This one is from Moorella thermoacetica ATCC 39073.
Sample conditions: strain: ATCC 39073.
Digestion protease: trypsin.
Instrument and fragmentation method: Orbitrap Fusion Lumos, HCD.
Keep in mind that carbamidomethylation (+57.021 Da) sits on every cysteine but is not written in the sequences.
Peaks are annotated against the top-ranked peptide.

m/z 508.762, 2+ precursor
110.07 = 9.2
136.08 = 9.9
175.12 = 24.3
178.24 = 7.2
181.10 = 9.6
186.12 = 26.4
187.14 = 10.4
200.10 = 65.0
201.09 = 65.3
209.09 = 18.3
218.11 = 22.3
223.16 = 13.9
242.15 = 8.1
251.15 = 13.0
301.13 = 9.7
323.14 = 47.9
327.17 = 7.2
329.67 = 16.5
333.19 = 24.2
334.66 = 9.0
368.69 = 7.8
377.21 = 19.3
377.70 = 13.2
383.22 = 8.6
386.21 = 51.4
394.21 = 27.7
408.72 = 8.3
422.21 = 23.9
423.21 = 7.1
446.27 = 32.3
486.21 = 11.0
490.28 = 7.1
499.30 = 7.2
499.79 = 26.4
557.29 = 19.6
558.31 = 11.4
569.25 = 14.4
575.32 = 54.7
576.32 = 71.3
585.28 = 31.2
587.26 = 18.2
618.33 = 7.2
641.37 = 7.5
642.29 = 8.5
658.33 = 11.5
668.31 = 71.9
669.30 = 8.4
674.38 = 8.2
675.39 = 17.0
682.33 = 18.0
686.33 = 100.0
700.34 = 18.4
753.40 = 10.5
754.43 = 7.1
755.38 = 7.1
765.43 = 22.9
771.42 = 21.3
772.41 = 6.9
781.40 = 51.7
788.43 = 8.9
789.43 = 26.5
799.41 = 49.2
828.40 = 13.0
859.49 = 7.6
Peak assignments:
Imm-H	110.07
Imm-Y	136.08
y2-H2O+	200.10
y2-NH3+	201.09
y2+	218.11
b6-H2O++	334.66
b4+	422.21
internal-GQHY	486.21
b5+	585.28
a6+	658.33
b6-H2O+	668.31
b6-NH3+	669.30
b6+	686.33
a7+	771.42
b7-H2O+	781.40
b7+	799.41
What it could be:
1) VGQHYTIQA: 98%
Modifications: none; Backbone bonds with an ion: 4 of 8; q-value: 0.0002; Protein's organism: Moorella thermoacetica; Order taken from the database: V1-H4, Q8-A9